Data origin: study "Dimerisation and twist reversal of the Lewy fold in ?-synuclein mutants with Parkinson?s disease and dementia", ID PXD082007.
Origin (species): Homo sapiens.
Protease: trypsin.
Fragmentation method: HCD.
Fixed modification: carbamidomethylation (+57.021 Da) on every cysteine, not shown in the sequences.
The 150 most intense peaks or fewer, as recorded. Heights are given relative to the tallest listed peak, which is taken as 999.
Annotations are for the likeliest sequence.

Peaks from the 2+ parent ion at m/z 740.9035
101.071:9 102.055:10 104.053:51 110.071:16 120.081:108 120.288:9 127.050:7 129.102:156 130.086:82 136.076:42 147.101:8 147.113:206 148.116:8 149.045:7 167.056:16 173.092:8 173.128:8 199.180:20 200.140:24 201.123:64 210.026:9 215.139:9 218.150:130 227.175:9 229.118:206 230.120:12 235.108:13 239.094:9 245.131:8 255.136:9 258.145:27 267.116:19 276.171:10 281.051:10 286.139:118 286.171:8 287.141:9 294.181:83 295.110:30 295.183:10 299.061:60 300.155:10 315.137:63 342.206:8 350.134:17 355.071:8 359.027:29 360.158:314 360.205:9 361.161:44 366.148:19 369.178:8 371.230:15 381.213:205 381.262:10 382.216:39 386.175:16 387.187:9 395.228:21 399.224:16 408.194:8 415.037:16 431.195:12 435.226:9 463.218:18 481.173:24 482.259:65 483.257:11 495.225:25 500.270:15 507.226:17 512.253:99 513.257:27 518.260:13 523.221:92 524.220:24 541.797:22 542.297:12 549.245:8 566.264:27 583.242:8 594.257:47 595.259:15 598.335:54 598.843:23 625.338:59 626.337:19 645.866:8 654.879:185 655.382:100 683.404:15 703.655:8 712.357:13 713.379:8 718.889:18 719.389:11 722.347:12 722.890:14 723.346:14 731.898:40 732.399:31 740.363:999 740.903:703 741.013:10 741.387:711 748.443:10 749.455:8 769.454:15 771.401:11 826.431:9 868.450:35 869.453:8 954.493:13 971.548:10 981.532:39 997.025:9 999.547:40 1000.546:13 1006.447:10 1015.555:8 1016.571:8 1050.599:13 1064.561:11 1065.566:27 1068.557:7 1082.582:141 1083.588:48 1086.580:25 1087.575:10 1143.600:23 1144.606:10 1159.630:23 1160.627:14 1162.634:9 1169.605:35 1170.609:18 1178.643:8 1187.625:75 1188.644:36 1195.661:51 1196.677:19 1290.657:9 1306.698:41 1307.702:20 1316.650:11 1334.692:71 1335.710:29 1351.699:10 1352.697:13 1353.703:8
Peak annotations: 102.055 = imm E, 120.081 = imm F, 129.102 = y1-18, 130.086 = y1-17, 147.113 = y1, 148.116 = y1 iso1, 199.180 = II-28 internal, 201.123 = DI-28 internal, 215.139 = IT internal, 227.175 = II internal, 229.118 = DI internal, 230.120 = DI internal iso1, 258.145 = a3, 276.171 = y2-18, 286.139 = b3, 287.141 = b3 iso1, 294.181 = y2, 295.183 = y2 iso1, 371.230 = a4, 381.213 = b4-18, 382.216 = b4-18 iso1, 395.228 = y3, 399.224 = b4, 482.259 = y4, 500.270 = b5, 541.797 = y9^2, 542.297 = y9^2 iso1, 598.335 = y10^2, 654.879 = y11^2, 655.382 = y11^2 iso1, 712.357 = y6, 731.898 = parent-18^2, 732.399 = parent-18^2 iso1, 740.903 = parent^2, 769.454 = b7, 868.450 = y7, 869.453 = y7 iso1, 971.548 = a9, 981.532 = y8, 999.547 = b9, 1000.546 = b9 iso1, 1065.566 = y9-17, 1068.557 = b10-18, 1082.582 = y9, 1083.588 = y9 iso1, 1086.580 = b10, 1087.575 = b10 iso1, 1159.630 = a11, 1160.627 = a11 iso1, 1169.605 = b11-18, 1170.609 = b11-18 iso1, 1178.643 = y10-17, 1187.625 = b11, 1195.661 = y10, 1306.698 = a12, 1307.702 = a12 iso1, 1334.692 = b12
Sequence: GDIITIRTESTFK (very high, 99%)
Molecular formula: C65H109N17O22; Mass error: -0.6 ppm; Share of listed intensity explained: 48%; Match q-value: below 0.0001; Organism: Homo sapiens; Precursor neutral mass: 1479.792 Da; Order not shown by the fragments: G1-D2, T8-E9